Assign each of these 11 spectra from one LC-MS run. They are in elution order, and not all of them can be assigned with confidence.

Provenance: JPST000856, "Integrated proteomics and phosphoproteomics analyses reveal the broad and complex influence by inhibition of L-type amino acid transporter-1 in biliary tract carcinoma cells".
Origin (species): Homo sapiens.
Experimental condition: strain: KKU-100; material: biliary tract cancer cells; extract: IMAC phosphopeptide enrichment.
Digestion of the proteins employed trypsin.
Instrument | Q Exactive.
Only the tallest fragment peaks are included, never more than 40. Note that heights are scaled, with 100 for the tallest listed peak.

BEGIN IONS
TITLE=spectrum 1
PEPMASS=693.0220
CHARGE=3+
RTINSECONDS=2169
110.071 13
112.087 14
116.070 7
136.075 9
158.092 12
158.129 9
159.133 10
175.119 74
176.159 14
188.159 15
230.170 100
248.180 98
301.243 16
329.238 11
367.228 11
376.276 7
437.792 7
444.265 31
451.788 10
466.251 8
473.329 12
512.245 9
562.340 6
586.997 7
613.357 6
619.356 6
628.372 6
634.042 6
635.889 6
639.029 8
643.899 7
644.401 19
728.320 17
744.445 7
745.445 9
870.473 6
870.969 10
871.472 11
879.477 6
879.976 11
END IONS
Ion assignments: y1 +R at 175.119 | b1 +[+229.1629]-V at 329.238 | b2 +D at 444.265 | b4++ +TK[+229.1629] at 451.788 | y1-NH3 at 158.092 | a1 at 301.243 | immonium R-NH3 at 112.087 | whole tag at 230.170
Ranking:
  [+229.1629]-VDTK[+229.1629]PSATSS[+79.9663]SM[+15.9949]RR (20%)
  [+229.1629]-VDTK[+229.1629]PSATSSS[+79.9663]M[+15.9949]RR (20%)
  [+229.1629]-VDTK[+229.1629]PSATS[+79.9663]SSM[+15.9949]RR (20%)
  [+229.1629]-VDTK[+229.1629]PS[+79.9663]ATSSSM[+15.9949]RR (10%)
The peaks do not settle the modification site.

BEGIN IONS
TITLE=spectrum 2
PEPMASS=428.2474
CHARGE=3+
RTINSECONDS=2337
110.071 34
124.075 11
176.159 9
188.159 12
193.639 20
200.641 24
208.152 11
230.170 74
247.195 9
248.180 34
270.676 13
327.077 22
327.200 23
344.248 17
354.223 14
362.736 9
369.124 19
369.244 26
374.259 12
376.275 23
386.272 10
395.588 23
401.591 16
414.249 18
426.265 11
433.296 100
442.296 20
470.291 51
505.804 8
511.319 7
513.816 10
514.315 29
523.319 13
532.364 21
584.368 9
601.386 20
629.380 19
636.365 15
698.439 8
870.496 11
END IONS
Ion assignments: y1 +K[+229.1629] at 376.275 | y2 +G at 433.296 | y3 +V at 532.364 | b1 +[+229.1629]-R at 386.272 | b1++ at 193.639 | b3 +TP at 584.368 | y4-H3PO4 at 601.386 | y5-H3PO4 at 698.439 | b2-NH3 at 470.291 | b4-H3PO4++ at 327.200 | p-H3PO4+++ at 395.588 | whole tag at 230.170
Ranking:
  [+229.1629]-RTPS[+79.9663]VGK[+229.1629] (98%)
Modifications: a TMT 6/10/11-plex tag on the N-terminus, phosphorylation on S4 and a TMT 6/10/11-plex tag on K7
Precursor mass error: -0.6 ppm

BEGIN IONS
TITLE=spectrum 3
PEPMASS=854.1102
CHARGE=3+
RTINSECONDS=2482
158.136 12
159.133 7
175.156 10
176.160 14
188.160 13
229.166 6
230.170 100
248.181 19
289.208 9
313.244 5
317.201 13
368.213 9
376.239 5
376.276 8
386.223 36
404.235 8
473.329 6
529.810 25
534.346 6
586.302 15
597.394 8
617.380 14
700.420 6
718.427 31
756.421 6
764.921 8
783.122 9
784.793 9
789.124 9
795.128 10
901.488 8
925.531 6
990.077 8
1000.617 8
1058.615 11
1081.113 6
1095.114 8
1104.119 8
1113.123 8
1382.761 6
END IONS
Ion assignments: y1 +K[+229.1629] at 376.276 | y3 +SA at 534.346 | y5 +PS at 718.427 | y8 +PSR at 1058.615 | y8++ at 529.810 | b1 +[+229.1629]-S at 317.201 | y5-H2O at 700.420 | y12-H3PO4 at 1382.761 | y16-H3PO4++ at 990.077 | b2-H3PO4 at 386.223 | a1 at 289.208 | PAAK[+229.1629] internal at 597.394 | whole tag at 230.170
Ranking:
  [+229.1629]-SS[+79.9663]PAAK[+229.1629]PGST[+79.9663]PSRPSSAK[+229.1629] (50%)
  [+229.1629]-SSPAAK[+229.1629]PGS[+79.9663]T[+79.9663]PSRPSSAK[+229.1629] (25%)
  [+229.1629]-SS[+79.9663]PAAK[+229.1629]PGS[+79.9663]TPSRPSSAK[+229.1629] (15%)
The peaks do not settle the modification site.

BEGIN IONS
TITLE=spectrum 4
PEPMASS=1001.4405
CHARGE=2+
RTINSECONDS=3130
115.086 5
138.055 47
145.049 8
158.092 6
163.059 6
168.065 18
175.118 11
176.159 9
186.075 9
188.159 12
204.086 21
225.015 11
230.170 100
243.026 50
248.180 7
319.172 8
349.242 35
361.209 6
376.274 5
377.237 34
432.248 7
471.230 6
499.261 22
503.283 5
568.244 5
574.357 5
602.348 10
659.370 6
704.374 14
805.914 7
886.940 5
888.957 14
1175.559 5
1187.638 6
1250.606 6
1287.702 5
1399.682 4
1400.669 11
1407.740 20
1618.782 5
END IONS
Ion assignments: y1 +R at 175.118 | y3 +GS at 319.172 | b1 +[+229.1629]-F at 377.237 | b3 +PQ at 602.348 | b4 +G at 659.370 | y1-NH3 at 158.092 | y5-CH4SO at 499.261 | a1 at 349.242 | a3 at 574.357 | whole tag at 230.170
Ranking:
  [+229.1629]-FPQGPPSQM[+15.9949]GS[+79.9663]PM[+15.9949]GSR (60%)
  [+229.1629]-FPQGPPS[+79.9663]QM[+15.9949]GSPM[+15.9949]GSR (25%)
The peaks do not settle the modification site.

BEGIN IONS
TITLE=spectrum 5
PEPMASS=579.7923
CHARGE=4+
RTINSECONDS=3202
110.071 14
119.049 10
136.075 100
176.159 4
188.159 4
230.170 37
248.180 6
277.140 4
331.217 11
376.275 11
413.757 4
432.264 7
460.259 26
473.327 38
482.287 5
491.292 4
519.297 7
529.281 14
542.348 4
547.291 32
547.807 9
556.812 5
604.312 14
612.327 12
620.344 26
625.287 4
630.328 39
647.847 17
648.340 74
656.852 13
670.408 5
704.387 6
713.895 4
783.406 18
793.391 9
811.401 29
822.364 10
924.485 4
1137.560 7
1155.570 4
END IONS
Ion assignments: y1 +K[+229.1629] at 376.275 | y2 +P at 473.327 | b1 +[+229.1629]-T at 331.217 | b2 +E at 460.259 | b3 +S at 547.291 | b4 +T at 648.340 | b5 +Y at 811.401 | b6 +L at 924.485 | y3-H3PO4 at 542.348 | y4-H3PO4 at 670.408 | y5-H3PO4++ at 413.757 | y6-H3PO4++ at 482.287 | y7-H3PO4++ at 547.807 | y8-H3PO4++ at 612.327 | y9-H3PO4++ at 647.847 | y10-H3PO4++ at 704.387 | b3-H2O at 529.281 | b4-H2O at 630.328 | b5-H2O at 793.391 | a2 at 432.264 | a3 at 519.297 | a4 at 620.344 | a5 at 783.406 | immonium H at 110.071 | immonium Y at 136.075 | whole tag at 230.170
Ranking:
  [+229.1629]-TESTYLAEMHRQS[+79.9663]PK[+229.1629] (99%)
Modifications: a TMT 6/10/11-plex tag on the N-terminus, phosphorylation on S13 and a TMT 6/10/11-plex tag on K15
Precursor mass error: +0.6 ppm

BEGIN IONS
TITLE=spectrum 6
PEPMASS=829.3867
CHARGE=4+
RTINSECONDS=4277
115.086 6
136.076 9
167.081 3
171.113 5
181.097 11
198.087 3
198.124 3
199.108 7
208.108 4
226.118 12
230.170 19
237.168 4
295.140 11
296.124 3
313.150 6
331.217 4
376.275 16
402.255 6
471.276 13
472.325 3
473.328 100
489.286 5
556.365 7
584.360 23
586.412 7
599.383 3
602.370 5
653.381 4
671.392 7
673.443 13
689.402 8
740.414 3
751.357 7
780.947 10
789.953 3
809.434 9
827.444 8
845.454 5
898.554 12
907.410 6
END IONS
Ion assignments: y1 +K[+229.1629] at 376.275 | y2 +P at 473.328 | y2++ at 237.168 | y3 +L at 586.412 | y4 +S at 673.443 | y6 +PQ at 898.554 | b1 +[+229.1629]-T at 331.217 | b2 +A at 402.255 | b3 +S at 489.286 | b4 +I at 602.370 | b5 +S at 689.402 | b3-H2O at 471.276 | b4-H2O at 584.360 | b5-H2O at 671.392 | b7-H3PO4 at 845.454 | PT-CO internal at 171.113 | PT-H2O internal at 181.097 | PQ-CO internal at 198.124 | PT internal at 199.108 | PQ internal at 226.118 | PQS-H2O internal at 295.140 | PQS internal at 313.150 | immonium Y at 136.076 | whole tag at 230.170
Ranking:
  [+229.1629]-TASISSS[+79.9663]PSEGT[+79.9663]PTVGSYGC[+57.0215]TPQSLPK[+229.1629] (20%)
  [+229.1629]-TASISSS[+79.9663]PSEGTPTVGSYGC[+57.0215]T[+79.9663]PQSLPK[+229.1629] (15%)
  [+229.1629]-TASISS[+79.9663]SPSEGT[+79.9663]PTVGSYGC[+57.0215]TPQSLPK[+229.1629] (10%)
  [+229.1629]-TASISS[+79.9663]SPSEGTPTVGSYGC[+57.0215]T[+79.9663]PQSLPK[+229.1629] (5%)
The peaks do not settle the modification site.

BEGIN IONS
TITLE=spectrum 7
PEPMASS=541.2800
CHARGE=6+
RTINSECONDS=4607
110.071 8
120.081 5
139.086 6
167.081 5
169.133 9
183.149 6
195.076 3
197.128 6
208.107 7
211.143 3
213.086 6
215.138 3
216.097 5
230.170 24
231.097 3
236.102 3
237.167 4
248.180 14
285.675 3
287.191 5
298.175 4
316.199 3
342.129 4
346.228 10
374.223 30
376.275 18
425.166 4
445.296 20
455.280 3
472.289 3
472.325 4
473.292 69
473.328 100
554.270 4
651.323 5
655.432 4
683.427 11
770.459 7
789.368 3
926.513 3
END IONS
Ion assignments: y1 +K[+229.1629] at 376.275 | y2 +P at 473.328 | y2++ at 237.167 | b1 +[+229.1629]-G at 287.191 | b2 +S at 374.223 | b3 +V at 473.292 | b5 +PL at 683.427 | b6 +S at 770.459 | b3-H2O at 455.280 | b8-H3PO4 at 926.513 | a2 at 346.228 | a3 at 445.296 | a5 at 655.432 | VP-CO internal at 169.133 | PL-CO internal at 183.149 | VP internal at 197.128 | PL internal at 211.143 | PD internal at 213.086 | IT internal at 215.138 | TN internal at 216.097 | ET internal at 231.097 | PLS internal at 298.175 | PDE internal at 342.129 | PATHF internal at 554.270 | PPATHF internal at 651.323 | immonium H at 110.071 | immonium F at 120.081 | whole tag at 230.170
Ranking:
  [+229.1629]-GSVPLSSS[+79.9663]PPATHFPDETEITNPVPK[+229.1629] (50%)
  [+229.1629]-GSVPLSSSPPATHFPDETEIT[+79.9663]NPVPK[+229.1629] (15%)
  [+229.1629]-GSVPLSS[+79.9663]SPPATHFPDETEITNPVPK[+229.1629] (10%)
  [+229.1629]-GSVPLSSSPPATHFPDET[+79.9663]EITNPVPK[+229.1629] (5%)
The peaks do not settle the modification site.

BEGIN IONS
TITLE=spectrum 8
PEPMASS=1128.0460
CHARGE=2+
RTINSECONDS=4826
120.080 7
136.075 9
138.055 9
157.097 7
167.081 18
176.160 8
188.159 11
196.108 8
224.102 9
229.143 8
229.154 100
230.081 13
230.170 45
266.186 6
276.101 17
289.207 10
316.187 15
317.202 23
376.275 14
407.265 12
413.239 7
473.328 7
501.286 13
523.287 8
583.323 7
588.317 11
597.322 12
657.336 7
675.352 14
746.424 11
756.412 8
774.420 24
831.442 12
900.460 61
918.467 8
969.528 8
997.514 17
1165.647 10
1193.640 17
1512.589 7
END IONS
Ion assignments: y2 +PL at 229.154 | y3 +S at 316.187 | y4 +P at 413.239 | b1 +[+229.1629]-S at 317.202 | b3 +PS at 501.286 | b4 +S at 588.317 | b5 +S at 675.352 | b6 +V at 774.420 | b7 +G at 831.442 | y5-H2O at 523.287 | b5-H2O at 657.336 | b6-H2O at 756.412 | b8-H3PO4 at 900.460 | b9-H3PO4 at 997.514 | b11-H3PO4 at 1193.640 | a1 at 289.207 | a6 at 746.424 | VG internal at 157.097 | M[+15.9949]Q internal at 276.101 | PPVL internal at 407.265 | immonium Y at 136.075 | whole tag at 230.170
Ranking:
  [+229.1629]-SPSSSVGS[+79.9663]PPVLYM[+15.9949]QPSPL (99%)
Modifications: a TMT 6/10/11-plex tag on the N-terminus, phosphorylation on S8 and oxidation on M14
Precursor mass error: -0.9 ppm

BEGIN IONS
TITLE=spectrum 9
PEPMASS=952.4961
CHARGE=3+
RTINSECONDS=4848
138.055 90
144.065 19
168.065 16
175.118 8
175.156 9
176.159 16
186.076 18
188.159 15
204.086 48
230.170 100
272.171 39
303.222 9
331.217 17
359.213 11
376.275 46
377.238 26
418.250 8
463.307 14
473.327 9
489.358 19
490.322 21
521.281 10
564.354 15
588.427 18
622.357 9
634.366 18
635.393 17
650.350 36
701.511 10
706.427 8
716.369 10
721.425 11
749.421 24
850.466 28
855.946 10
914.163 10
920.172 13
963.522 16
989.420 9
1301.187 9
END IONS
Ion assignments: y1 +K[+229.1629] at 376.275 | y2 +L at 489.358 | y3 +V at 588.427 | y4 +L at 701.511 | b1 +[+229.1629]-T at 331.217 | b2 +S at 418.250 | b7-H3PO4 at 989.420 | a1 at 303.222 | whole tag at 230.170
Ranking:
  [+229.1629]-TSS[+79.9663]EEEDSRREEPSLLLVLK[+229.1629] (80%)

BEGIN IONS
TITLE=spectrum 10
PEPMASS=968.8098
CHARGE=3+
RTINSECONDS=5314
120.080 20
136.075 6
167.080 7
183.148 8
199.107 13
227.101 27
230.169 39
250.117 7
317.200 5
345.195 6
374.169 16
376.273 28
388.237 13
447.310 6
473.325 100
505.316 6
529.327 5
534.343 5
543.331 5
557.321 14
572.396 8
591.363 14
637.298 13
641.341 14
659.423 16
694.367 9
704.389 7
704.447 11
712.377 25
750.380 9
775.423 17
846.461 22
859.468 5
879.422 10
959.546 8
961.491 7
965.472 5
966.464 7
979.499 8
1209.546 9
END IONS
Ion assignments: y1 +K[+229.1629] at 376.273 | y2 +P at 473.325 | y3 +V at 572.396 | y4 +S at 659.423 | b1 +[+229.1629]-S at 317.200 | b2 +A at 388.237 | b5-H3PO4 at 641.341 | b6-H3PO4 at 712.377 | PE-CO internal at 199.107 | PE internal at 227.101 | PEF internal at 374.169 | immonium F at 120.080 | whole tag at 230.169
Ranking:
  [+229.1629]-SAPSS[+79.9663]APST[+79.9663]PLSTDAPEFLSVPK[+229.1629] (30%)
  [+229.1629]-SAPS[+79.9663]SAPST[+79.9663]PLSTDAPEFLSVPK[+229.1629] (15%)
  [+229.1629]-SAPSS[+79.9663]APS[+79.9663]TPLSTDAPEFLSVPK[+229.1629] (10%)
  [+229.1629]-SAPSSAPS[+79.9663]T[+79.9663]PLSTDAPEFLSVPK[+229.1629] (5%)
The peaks do not settle the modification site.

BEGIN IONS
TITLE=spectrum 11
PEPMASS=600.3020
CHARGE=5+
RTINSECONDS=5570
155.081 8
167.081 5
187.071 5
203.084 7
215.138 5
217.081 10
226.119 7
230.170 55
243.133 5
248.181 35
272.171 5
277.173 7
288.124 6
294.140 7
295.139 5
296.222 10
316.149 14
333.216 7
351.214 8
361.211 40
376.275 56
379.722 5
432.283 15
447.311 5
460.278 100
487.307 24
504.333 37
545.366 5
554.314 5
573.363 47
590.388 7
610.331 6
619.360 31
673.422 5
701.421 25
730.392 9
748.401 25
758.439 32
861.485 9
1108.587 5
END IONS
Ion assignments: y1 +K[+229.1629] at 376.275 | y2 +Q at 504.333 | y3 +D at 619.360 | y4 +E at 748.401 | y5 +L at 861.485 | b1 +[+229.1629]-M at 361.211 | b2 +V at 460.278 | b3 +I at 573.363 | b4 +Q at 701.421 | b5 +G at 758.439 | y2-NH3 at 487.307 | y4-H2O at 730.392 | a1 at 333.216 | a2 at 432.283 | a3 at 545.366 | a4 at 673.422 | GP internal at 155.081 | GE internal at 187.071 | AM internal at 203.084 | LE-CO internal at 215.138 | TD internal at 217.081 | PQ internal at 226.119 | LE internal at 243.133 | VTD internal at 316.149 | whole tag at 230.170
Ranking:
  [+229.1629]-MVIQGPSS[+79.9663]PQGEAMVTDVLEDQK[+229.1629] (80%)
  [+229.1629]-MVIQGPS[+79.9663]SPQGEAMVTDVLEDQK[+229.1629] (20%)
The peaks do not settle the modification site.